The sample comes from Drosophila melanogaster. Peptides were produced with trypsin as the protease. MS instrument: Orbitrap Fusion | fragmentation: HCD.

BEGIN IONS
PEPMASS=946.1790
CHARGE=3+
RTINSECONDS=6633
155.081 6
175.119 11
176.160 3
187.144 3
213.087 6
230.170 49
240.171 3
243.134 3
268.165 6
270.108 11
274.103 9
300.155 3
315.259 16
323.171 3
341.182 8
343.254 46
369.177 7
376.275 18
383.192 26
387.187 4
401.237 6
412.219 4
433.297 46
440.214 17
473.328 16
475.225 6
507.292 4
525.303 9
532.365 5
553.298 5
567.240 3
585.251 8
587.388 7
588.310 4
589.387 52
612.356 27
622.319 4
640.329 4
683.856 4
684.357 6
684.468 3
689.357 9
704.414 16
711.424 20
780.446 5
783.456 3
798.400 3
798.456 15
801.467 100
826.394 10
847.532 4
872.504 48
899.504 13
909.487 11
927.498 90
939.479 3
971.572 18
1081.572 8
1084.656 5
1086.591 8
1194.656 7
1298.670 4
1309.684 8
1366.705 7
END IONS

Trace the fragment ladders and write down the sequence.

The precursor m/z of 946.1790 at charge 3+ translates to a neutral mass of 2835.515 Da.

y series, read from the C-terminus, starting from water plus a proton (19.018):
y1 376.275: +357.257 = K(+229.16)
y2 433.297: +57.022 = G
y3 532.365: +99.068 = V
y4 589.387: +57.022 = G
y5 704.414: +115.027 = D
y6 801.467: +97.053 = P
y7 872.504: +71.037 = A
y8 971.572: +99.068 = V
y9 1084.656: +113.084 = L/I
Taking the last y ion from MH+ leaves 1751.87 = a gap, not read here

Reading the b ions from the N-terminus, with a proton (1.007) as the start:
b1 343.254: +342.247 = L/I with the terminal +229.16
b? 612.356: +269.102 = a gap, not read here
b? 711.424: +99.068 = V
b? 798.456: +87.032 = S
b? 927.498: +129.042 = E
b? 1081.572: +154.074 = possibly G + P (order not shown)
b? 1194.656: +113.084 = L/I
b? 1309.684: +115.028 = D
b? 1366.705: +57.021 = G

The complement of y 1084.656 lies 386.17 from b 1366.705: a gap, not read here

Combined: [TMT6plex]-L<gap 269.102>VSE<gap 154.074>LDG<gap 386.17>LVAPDGVGK[TMT6plex]. These steps give only the mass of each gap. Any L could be I.

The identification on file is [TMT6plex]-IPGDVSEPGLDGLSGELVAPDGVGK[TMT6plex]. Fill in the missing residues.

269.102: PGD, 269.101 by calculation
154.074: PG, 154.074 by calculation
386.17: LSGE, 386.180 by calculation
The whole peptide comes to 2835.527 Da, against 2835.515 measured.

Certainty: 99%
Peak annotations: y1 (376.275) | y2 (433.297) | y3 (532.365) | y4 (589.387) | y5 (704.414) | y6 (801.467) | y6++ (401.237) | y7 (872.504) | y8 (971.572) | y9 (1084.656) | b1 (343.254) | b4 (612.356) | b5 (711.424) | b6 (798.456) | b7 (927.498) | b9 (1081.572) | b10 (1194.656) | b11 (1309.684) | b12 (1366.705) | y6-H2O (783.456) | b6-H2O (780.446) | b7-H2O (909.487) | a1 (315.259) | a7 (899.504) | int. PG (155.081) | int. PD (213.087) | int. EL (243.134) | int. PGL (268.165) | int. PGD (270.108) | int. SGE (274.103) | int. GEL (300.155) | int. PGDV (369.177) | int. PGLD (383.192) | int. LSGE (387.187) | int. PGLDG (440.214) | int. PGLDGL (553.298) | int. PGDVSE (585.251) | intact tag (230.170)